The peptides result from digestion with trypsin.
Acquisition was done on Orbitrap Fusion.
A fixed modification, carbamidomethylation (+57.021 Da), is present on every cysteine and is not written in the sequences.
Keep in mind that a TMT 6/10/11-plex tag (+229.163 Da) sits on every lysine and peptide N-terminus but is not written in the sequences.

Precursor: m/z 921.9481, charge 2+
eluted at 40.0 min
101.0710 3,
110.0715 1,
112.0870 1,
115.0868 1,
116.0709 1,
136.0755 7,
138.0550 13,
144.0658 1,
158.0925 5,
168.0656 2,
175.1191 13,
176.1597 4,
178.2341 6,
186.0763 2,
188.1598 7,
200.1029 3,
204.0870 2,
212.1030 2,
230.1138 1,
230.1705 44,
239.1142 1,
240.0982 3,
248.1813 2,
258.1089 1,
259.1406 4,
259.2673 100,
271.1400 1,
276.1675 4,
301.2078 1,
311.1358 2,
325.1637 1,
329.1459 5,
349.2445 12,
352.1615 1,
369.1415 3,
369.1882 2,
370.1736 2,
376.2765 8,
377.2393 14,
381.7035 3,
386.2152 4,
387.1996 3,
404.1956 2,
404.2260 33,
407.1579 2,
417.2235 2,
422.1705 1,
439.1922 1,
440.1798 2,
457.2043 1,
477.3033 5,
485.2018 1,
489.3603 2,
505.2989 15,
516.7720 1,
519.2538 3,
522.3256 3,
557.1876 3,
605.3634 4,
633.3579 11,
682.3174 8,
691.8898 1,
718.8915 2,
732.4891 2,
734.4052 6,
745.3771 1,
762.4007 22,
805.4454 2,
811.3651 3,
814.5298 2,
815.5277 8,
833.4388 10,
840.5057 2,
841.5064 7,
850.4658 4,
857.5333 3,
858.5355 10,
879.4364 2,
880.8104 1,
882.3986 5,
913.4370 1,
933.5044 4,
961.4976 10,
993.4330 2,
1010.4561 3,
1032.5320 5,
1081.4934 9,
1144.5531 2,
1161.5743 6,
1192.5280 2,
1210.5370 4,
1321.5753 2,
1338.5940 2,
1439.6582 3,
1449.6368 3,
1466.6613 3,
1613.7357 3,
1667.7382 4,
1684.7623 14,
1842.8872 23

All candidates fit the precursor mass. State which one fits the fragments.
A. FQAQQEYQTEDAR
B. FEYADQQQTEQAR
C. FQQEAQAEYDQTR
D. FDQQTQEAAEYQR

Final answer: C, FQQEAQAEYDQTR.

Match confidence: 0.99
What each peak is: tag ion = 230.1705, y3 = 404.2260, parent = 1842.8872, b4 = 762.4007, b2 = 505.2989, b1 = 377.2393, y1 = 175.1191, a1 = 349.2445, b3 = 633.3579, b6 = 961.4976, b5 = 833.4388, y9 = 1081.4934, y5 = 682.3174, imm Y = 136.0755, a4 = 734.4052, b8 = 1161.5743, a2 = 477.3033, b7 = 1032.5320, y7 = 882.3986, y1-NH3 = 158.0925, QEA internal = 329.1459, a3 = 605.3634, y2-NH3 = 259.1406, a6 = 933.5044, y3-H2O = 386.2152, y10 = 1210.5370, y2 = 276.1675, y12 = 1466.6613, y3-NH3 = 387.1996, b10 = 1439.6582, QE-H2O internal = 240.0982, imm Q = 101.0710, AQ internal = 200.1029, y6 = 811.3651, y4 = 519.2538, y12-NH3 = 1449.6368, y8 = 1010.4561, y10-H2O = 1192.5280, QEA-H2O internal = 311.1358, a5 = 805.4454, y11 = 1338.5940, QT-H2O internal = 212.1030, y11-NH3 = 1321.5753, b8-NH3 = 1144.5531, YDQ internal = 407.1579, y8-NH3 = 993.4330, imm R-NH3 = 112.0870, QT internal = 230.1138, b4-NH3 = 745.3771, parent-NH3 2+ = 913.4370, QQEA internal = 457.2043, QE internal = 258.1089, AQA internal = 271.1400